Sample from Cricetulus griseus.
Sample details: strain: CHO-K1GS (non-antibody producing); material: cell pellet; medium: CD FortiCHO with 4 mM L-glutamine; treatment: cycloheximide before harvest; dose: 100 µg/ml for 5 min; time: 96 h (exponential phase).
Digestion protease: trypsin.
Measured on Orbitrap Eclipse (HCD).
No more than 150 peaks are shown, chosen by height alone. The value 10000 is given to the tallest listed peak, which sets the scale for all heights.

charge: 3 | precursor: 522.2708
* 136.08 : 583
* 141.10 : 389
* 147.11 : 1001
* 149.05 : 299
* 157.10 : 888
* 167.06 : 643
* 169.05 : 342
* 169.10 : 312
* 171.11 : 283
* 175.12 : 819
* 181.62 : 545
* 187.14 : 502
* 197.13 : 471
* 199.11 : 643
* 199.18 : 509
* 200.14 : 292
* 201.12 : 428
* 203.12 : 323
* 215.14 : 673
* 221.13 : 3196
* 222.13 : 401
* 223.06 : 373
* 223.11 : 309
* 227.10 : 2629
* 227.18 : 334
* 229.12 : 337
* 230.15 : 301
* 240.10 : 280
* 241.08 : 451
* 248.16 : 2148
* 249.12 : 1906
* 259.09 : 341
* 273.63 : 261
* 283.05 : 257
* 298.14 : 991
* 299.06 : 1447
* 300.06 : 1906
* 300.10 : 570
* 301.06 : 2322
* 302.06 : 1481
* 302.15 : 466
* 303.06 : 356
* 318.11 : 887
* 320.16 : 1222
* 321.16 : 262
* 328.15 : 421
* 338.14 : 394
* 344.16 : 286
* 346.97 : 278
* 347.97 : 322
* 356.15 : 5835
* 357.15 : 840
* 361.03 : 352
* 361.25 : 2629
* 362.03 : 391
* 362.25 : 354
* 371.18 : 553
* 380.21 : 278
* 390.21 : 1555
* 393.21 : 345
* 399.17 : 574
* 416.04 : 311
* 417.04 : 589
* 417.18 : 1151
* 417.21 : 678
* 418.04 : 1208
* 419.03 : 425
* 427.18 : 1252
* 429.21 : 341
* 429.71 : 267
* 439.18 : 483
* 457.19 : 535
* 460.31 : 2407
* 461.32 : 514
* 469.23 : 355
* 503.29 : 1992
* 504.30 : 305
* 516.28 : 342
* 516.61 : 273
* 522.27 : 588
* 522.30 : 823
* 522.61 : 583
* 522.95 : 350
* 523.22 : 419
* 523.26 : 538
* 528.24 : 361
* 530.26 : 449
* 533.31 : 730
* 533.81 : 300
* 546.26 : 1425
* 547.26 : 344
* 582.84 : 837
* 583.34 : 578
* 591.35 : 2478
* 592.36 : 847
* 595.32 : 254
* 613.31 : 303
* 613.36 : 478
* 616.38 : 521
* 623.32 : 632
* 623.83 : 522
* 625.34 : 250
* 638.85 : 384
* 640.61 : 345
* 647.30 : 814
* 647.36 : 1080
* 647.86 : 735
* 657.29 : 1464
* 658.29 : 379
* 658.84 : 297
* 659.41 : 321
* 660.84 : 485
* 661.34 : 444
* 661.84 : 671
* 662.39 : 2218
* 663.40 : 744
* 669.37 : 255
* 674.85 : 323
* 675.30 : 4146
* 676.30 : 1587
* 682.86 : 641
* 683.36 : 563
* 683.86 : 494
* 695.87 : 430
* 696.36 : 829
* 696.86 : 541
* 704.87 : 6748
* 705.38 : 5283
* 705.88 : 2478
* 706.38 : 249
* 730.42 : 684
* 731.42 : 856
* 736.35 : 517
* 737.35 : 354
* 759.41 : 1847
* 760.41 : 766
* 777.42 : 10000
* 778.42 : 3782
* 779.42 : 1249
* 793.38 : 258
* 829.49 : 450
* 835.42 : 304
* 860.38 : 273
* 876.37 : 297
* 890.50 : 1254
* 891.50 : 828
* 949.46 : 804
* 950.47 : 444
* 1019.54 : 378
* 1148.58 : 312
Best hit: TFAPEEIS[Formyl]AMVLTK, probability 0.90
Mods: formylation on S8; Calculated mass: 1563.7854 Da; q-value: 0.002; Order taken from the database: T1-F2
Explained peaks:
ion	m/z
y7	777.42
int. PEE	356.15
b6	675.30
y7+i	778.42
a2	221.13
int. PE	227.10
y3	361.25
y5	591.35
y4	460.31
y6	662.39
y2	248.16
b2	249.12
y7-H2O	759.41
b6+i	676.30
b6-H2O	657.29
b5	546.26
y8	890.50
int. APEE	427.18
y7+2i	779.42
b3	320.16
int. S[Formyl]AMV	417.18
y1	147.11
int. APE	298.14
int. S[Formyl]AM	318.11
y5+i	592.36
int. PEE+i	357.15
y8+i	891.50
a6	647.30
y7-H2O+i	760.41
y6+i	663.40
b4	417.21
int. LT	215.14
int. PE-CO	199.11
y11²⁺	623.32
p³⁺	522.27
int. S[Formyl]AM-H2O	300.10
y11²⁺+i	623.83
y4+i	461.32
int. LT-CO	187.14
int. LT-H2O	197.13
b3-H2O	302.15
int. EE-H2O	241.08
int. IS[Formyl]-CO	201.12
a2+i	222.13
int. PEE-H2O	338.14
int. AP-CO	141.10
b6-H2O+i	658.29
y9	1019.54
b5-H2O	528.24
int. PEEI	469.23
y3+i	362.25
b5+i	547.26
int. EE	259.09
int. IS[Formyl]	229.12
int. AP	169.10
y10	1148.58
y2-H2O	230.15
y12²⁺	658.84
y7-H2O²⁺	380.21
b3+i	321.16